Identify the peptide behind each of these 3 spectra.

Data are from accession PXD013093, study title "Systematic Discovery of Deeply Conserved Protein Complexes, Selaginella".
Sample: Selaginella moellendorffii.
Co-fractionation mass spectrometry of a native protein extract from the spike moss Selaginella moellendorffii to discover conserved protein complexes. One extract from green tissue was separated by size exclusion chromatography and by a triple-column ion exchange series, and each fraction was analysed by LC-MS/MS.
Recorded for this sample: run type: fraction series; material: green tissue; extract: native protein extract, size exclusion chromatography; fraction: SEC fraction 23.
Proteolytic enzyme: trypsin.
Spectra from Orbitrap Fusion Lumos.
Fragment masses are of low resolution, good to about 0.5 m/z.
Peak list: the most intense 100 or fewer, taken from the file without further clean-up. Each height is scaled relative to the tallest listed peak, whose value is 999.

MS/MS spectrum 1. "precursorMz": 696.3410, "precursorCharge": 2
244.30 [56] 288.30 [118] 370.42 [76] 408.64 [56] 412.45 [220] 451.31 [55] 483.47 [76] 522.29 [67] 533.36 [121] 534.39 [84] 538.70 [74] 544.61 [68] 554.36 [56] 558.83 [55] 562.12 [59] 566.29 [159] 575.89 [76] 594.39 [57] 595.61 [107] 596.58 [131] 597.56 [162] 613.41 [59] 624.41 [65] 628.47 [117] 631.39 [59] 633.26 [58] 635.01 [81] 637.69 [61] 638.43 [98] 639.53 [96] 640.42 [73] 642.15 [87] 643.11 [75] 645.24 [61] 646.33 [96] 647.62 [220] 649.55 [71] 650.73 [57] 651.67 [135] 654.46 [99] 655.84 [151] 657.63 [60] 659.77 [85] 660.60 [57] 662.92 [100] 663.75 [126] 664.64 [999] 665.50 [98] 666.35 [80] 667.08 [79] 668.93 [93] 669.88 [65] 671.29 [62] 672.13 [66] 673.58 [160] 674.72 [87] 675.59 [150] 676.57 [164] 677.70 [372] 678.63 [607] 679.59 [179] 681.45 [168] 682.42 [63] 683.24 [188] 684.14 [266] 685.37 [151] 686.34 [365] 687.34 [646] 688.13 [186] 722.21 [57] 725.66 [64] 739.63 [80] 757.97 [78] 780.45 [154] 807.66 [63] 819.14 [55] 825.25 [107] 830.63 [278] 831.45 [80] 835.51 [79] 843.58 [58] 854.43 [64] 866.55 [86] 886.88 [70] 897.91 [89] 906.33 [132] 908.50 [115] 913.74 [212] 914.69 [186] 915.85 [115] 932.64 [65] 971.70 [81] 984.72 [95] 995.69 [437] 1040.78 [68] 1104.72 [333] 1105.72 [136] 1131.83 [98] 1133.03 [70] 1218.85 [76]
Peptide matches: {"M[Oxidation]IFASTQHGDLR": "99%"}
Residues the ladder does not order: M1-I2, S5-T6, G9-D10, L11-R12
Annotation: y2 = 288.30, y5 = 597.56, y6 = 725.66, y8 = 913.74, y9 = 984.72, y10 = 1131.83, b8 = 932.64, b10 = 1104.72, b6-H2O = 649.55, b9-H2O = 971.70, a4 = 451.31, p-H2O++ = 687.34, b10 isotope = 1105.72, y10 isotope = 1133.03

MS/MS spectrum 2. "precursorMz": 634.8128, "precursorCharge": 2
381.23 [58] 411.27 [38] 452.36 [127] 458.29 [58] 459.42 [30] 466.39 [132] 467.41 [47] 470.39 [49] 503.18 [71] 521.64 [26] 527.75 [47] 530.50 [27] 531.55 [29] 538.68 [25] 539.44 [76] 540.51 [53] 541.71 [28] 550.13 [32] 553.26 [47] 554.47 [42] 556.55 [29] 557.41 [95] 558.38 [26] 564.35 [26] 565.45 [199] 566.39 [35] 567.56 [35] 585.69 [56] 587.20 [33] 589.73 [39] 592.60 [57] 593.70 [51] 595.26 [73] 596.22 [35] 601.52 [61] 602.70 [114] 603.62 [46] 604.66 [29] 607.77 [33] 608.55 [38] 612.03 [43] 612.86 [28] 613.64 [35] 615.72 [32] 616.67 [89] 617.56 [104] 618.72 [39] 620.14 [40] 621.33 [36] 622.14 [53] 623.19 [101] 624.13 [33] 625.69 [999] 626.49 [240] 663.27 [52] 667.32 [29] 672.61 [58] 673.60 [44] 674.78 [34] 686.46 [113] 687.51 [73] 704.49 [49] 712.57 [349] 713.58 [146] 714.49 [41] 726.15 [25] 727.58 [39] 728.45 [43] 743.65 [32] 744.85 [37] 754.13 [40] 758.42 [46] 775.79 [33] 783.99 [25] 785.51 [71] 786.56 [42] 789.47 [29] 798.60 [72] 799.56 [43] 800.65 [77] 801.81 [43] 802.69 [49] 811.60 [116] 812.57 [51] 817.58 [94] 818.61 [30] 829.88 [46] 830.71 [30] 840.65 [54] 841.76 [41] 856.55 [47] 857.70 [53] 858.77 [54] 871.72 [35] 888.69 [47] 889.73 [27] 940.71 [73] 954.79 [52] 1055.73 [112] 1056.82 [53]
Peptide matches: {"VNDEVFIAM[Oxidation]SK": "99%"}
Residues the ladder does not order: V1-N2, M9-K11
Annotation: y4 = 452.36, y5 = 565.45, y6 = 712.57, y7 = 811.60, y8 = 940.71, y9 = 1055.73, b4 = 458.29, b5 = 557.41, b6 = 704.49, b7 = 817.58, b8 = 888.69, b5-H2O = 539.44, b6-H2O = 686.46, p-H2O++ = 625.69, b5 isotope = 558.38, y5 isotope = 566.39, y6 isotope = 713.58, y7 isotope = 812.57, b7 isotope = 818.61, b8 isotope = 889.73, y9 isotope = 1056.82

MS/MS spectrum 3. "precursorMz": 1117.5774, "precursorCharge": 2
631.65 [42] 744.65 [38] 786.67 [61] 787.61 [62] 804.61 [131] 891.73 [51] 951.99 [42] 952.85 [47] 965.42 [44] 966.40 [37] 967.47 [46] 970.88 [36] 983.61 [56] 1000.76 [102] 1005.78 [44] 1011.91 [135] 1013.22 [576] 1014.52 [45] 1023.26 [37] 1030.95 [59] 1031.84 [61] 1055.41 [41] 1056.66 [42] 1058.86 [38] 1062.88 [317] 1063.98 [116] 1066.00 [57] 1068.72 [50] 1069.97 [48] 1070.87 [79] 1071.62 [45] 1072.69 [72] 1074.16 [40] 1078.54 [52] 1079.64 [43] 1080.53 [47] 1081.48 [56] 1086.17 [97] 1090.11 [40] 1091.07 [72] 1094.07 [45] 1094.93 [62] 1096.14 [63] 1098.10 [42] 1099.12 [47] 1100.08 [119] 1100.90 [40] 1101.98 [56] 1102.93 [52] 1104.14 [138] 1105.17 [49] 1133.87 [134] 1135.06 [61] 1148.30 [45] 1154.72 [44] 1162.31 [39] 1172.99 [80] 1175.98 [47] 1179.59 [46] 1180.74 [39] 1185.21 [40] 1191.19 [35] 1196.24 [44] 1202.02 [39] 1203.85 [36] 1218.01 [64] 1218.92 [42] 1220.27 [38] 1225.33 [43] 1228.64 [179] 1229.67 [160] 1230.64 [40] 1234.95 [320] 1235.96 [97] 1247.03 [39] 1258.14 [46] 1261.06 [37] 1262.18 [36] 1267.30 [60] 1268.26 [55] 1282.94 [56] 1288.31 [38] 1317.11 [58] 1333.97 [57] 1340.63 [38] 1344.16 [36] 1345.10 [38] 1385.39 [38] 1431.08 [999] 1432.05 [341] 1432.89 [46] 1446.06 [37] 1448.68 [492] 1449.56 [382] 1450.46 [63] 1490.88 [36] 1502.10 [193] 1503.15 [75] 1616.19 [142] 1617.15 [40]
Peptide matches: {"IVADGYNAPVTAGNFLDLVER": "99%"}
Protein: peptidylprolyl isomerase (SELMODRAFT_413851, D8RQF0) | Residues the ladder does not order: I1-V2, A3-Y6, D17-R21
Annotation: y5 = 631.65, y6 = 744.65, y7 = 891.73, y8 = 1005.78, y9 = 1062.88, y10 = 1133.87, y11 = 1234.95, y12 = 1333.97, y13 = 1431.08, y14 = 1502.10, y15 = 1616.19, y19++ = 1011.91, b8 = 804.61, b10 = 1000.76, b11 = 1101.98, b12 = 1172.99, b8-H2O = 786.67, b8-NH3 = 787.61, y9 isotope = 1063.98, y10 isotope = 1135.06, y11 isotope = 1235.96, y13 isotope = 1432.05, y14 isotope = 1503.15, y15 isotope = 1617.15